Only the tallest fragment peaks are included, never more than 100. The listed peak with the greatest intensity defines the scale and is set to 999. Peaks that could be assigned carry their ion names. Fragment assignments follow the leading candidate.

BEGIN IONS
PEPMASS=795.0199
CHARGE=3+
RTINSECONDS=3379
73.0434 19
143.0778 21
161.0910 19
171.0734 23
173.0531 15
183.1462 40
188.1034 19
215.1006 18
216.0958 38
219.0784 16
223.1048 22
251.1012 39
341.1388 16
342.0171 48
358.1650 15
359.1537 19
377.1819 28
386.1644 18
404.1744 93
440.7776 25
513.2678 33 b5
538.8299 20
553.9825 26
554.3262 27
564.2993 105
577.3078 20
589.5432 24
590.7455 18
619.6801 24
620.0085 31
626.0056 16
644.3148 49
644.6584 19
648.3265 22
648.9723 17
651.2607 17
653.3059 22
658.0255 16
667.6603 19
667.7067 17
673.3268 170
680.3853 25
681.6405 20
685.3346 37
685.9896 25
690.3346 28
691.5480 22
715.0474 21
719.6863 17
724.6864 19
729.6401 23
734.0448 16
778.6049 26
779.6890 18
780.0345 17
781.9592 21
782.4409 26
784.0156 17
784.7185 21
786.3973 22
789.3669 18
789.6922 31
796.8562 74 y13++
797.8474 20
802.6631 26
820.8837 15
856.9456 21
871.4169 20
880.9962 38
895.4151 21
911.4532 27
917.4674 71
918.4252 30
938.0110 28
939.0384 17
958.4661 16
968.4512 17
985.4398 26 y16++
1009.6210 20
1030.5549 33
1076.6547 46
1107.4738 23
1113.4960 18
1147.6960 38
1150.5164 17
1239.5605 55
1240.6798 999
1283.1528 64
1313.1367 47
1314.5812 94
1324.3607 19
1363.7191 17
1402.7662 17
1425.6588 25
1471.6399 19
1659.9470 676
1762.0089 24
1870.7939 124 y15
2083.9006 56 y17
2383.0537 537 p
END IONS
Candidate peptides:
1. GIENVDYPGLENHEDFEYSR: 0.60
Measured neutral mass: 2382.038 Da

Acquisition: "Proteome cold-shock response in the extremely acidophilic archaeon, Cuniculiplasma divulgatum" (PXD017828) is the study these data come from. The sample under study is from Cuniculiplasma divulgatum. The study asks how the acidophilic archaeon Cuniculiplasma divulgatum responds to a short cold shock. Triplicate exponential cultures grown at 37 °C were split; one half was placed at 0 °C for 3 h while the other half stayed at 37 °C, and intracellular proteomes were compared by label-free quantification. Conditions of this sample: strain: S5 (JCM 30642T); material: cells; medium: modified DSMZ medium 88. The peptides come from proteins digested with trypsin.